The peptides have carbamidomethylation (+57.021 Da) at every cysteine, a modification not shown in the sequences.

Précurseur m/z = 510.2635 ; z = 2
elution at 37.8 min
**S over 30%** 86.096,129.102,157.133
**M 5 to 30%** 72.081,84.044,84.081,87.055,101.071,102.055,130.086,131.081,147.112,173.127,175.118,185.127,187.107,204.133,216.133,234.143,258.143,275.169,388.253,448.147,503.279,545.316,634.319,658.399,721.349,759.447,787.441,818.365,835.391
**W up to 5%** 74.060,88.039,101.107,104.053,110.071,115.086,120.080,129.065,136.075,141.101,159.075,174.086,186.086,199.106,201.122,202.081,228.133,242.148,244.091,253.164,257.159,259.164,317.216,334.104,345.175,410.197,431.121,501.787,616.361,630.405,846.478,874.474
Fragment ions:
m/z 84.044: immonium Q-NH3
m/z 84.081: immonium K-NH3
m/z 86.096: immonium L/I
m/z 87.055: immonium N
m/z 88.039: immonium D
m/z 101.071: immonium Q
m/z 101.107: immonium K
m/z 104.053: immonium M
m/z 129.102: y(1)-H2O
m/z 130.086: y(1)-NH3
m/z 147.112: y(1)
m/z 157.133: a(2)
m/z 174.086: internal-NS-CO
m/z 185.127: b(2)
m/z 202.081: internal-NS
m/z 228.133: internal-LN
m/z 242.148: internal-LQ
m/z 257.159: y(2)-H2O
m/z 258.143: y(2)-NH3
m/z 275.169: y(2)
m/z 334.104: internal-SMD
m/z 388.253: y(3)
m/z 448.147: internal-NSMD
m/z 503.279: y(4)
m/z 634.319: y(5)
m/z 721.349: y(6)
m/z 818.365: y(7)-NH3
m/z 835.391: y(7)
Call: ALNSMDLQK
Chance of being right: 99%
Modifications: none
Error: +0.7 ppm
Bond coverage: 7 of 8
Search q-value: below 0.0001
Organism: Sparus aurata
Observed mass: 1018.512 Da
Stretches of unproven order: A1-L2
Probable co-eluting peptide: IRQFLESK (2+, m/z 510.80): y(2) 234.143, b(4) 545.316, b(5) 658.399, b(6) 787.441, b(7) 874.474

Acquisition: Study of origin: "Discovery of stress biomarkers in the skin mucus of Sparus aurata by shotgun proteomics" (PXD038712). Sampled organism(s): Sparus aurata. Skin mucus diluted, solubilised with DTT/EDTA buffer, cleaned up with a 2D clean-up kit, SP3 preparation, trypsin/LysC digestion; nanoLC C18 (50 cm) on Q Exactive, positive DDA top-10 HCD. Sample details: material: skin mucus; treatment: hypoxia. Enzymatic digestion was performed using trypsin. Run on Q Exactive.